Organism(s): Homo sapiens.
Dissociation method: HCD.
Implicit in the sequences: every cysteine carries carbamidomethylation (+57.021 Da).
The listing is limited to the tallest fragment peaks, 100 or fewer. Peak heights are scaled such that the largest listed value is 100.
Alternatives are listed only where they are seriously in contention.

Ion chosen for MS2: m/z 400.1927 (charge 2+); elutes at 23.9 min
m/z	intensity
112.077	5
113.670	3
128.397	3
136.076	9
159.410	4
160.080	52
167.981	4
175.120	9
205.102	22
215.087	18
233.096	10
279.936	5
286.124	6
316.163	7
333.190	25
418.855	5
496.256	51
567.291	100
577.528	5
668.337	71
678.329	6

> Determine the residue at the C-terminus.
The residue is arginine (R).

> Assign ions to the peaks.
  136.076 immonium Y
  175.120 y(1)+
  205.102 a(2)+
  215.087 b(2)-H2O+
  233.096 b(2)+
  286.124 b(3)-H2O+
  316.163 y(3)-NH3+
  333.190 y(3)+
  496.256 y(4)+
  567.291 y(5)+
  668.337 y(6)+

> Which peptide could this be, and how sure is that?
  MTAYGTR (99%)

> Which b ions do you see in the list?
b2.

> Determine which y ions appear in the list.
y1, y3, y4, y5 and y6.

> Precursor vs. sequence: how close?
Taking 400.1920 as the calculated m/z, the error equals +1.8 ppm.